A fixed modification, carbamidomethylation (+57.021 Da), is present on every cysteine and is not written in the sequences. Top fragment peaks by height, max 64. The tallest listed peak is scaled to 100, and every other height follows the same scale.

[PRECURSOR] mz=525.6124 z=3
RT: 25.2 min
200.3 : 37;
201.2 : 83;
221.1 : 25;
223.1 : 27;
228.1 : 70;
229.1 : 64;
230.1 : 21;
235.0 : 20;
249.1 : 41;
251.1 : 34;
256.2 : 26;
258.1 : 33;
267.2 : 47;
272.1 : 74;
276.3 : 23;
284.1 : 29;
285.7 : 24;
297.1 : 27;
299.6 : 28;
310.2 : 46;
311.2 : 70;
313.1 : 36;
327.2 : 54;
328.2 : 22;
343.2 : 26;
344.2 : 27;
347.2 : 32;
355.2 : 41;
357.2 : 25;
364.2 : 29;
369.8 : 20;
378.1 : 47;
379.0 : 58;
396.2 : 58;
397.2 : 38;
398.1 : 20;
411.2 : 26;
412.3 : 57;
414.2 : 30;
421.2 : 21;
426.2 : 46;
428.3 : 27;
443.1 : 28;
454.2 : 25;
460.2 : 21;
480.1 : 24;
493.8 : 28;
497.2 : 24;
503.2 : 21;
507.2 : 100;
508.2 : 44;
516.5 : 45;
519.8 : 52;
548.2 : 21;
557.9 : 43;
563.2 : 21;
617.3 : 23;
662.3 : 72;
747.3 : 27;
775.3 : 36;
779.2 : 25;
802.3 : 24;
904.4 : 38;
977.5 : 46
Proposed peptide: HLIPHGTAMNNTIR
Conf.: 99%
Molecular formula: C67H111N23O19S
Monoisotopic mass: 1573.8147 Da
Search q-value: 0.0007
Taxon: Bacillus subtilis
Stretches of unproven order: H1-L2, G6-T7, N11-R14
Ions assigned:
y4	503.2
y5 +N	617.3
y9	977.5
y10^2+ +H	557.9
b2 +HL	251.1
b3 +I	364.2
b5^2+ +PH	299.6
b7^2+ +GT	379.0
b8^2+ +A	414.2
b7-H2O^2+	369.8
a2	223.1
b9^2+ or y13^3+	480.1
precursor-H2O^3+	519.8

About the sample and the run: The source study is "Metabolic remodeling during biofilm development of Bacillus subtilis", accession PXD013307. Derived from Bacillus subtilis subsp. subtilis NCIB 3610 = ATCC 6051 = DSM 10. Sample details: strain: NCIB 3610; material: pellicle biofilm cells; time: 28 h. enzyme=trypsin. Fragmentation type: HCD. Fragments were measured at unit resolution, so match them within 0.5 m/z.